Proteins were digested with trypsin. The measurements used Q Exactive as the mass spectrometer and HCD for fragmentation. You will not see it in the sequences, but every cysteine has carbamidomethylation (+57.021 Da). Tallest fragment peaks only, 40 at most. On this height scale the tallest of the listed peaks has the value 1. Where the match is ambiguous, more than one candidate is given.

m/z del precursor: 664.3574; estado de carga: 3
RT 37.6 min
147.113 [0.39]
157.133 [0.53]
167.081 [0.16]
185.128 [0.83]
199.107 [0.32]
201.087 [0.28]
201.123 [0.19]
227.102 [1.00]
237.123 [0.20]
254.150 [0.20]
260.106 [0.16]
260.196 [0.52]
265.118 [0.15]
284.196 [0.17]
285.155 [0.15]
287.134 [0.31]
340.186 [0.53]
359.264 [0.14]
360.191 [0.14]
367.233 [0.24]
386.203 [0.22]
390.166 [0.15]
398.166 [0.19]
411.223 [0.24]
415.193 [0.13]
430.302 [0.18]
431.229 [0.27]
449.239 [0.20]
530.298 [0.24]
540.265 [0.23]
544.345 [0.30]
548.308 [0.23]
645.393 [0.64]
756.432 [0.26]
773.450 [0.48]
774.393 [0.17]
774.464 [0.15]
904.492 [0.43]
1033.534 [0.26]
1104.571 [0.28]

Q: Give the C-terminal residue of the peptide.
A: The residue is lysine (K).

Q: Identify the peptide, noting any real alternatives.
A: LAVTYPEIAEMQTNAVIK (0.99)

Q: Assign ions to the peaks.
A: internal PE = 227.102, b2 = 185.128, y6 = 645.393, internal PEI = 340.186, a2 = 157.133, y2 = 260.196, y7 = 773.450, y8 = 904.492, y1 = 147.113, internal PE-CO = 199.107, internal TNA = 287.134, y5 = 544.345, y10 = 1104.571, internal AE = 201.087, y9 = 1033.534, b5-H2O = 530.298, internal PEIA = 411.223, b4-H2O = 367.233, internal PEIAE = 540.265, b5 = 548.308, internal TNAV = 386.203, internal TY-CO = 237.123, internal VT = 201.123, y4 = 430.302, b3 = 284.196, internal MQ = 260.106, internal YPE = 390.166, internal TY = 265.118, internal NAV = 285.155, y3 = 359.264, internal QTNA = 415.193

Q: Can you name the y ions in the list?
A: y1, y2, y3, y4, y5, y6, y7, y8, y9 and y10.

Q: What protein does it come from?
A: Pyruvate, phosphate dikinase (C4N25_08615, A0A329TLV4, Faecalibacterium prausnitzii), residues 681 to 698 (other genes whose proteins hold it: 1).